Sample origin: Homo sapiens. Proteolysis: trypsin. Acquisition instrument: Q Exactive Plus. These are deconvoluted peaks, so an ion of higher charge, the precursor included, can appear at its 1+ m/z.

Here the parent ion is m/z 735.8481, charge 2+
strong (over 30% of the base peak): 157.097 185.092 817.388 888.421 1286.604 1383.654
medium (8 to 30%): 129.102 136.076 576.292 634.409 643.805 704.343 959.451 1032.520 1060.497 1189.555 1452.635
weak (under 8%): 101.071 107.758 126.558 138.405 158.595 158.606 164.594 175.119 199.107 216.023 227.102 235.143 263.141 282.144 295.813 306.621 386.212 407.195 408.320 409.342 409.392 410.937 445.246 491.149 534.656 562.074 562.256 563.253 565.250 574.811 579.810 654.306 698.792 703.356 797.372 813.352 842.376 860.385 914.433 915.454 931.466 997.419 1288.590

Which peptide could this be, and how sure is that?
SPPETAAPVEDMAR - confident, 99%

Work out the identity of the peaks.
a2 157.10, y1 175.12, b2 185.09, internal PE-CO 199.11, internal PE 227.10, b3 282.14, y12²⁺ 643.81, b7 654.31, y7 817.39, y8 888.42, y9 959.45, y10 1060.50, y11 1189.56, y12 1286.60, y13 1383.65

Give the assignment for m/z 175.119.
m/z 175.119: y1, the last residue (R), charge 1+.

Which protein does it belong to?
Bargin (BARGIN, Q6ZT62), residues 558 to 571 (not unique: other genes encoding it, 1).

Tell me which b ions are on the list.
b2, b3 and b7.

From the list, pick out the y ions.
y1, y7, y8, y9, y10, y11, y12 and y13.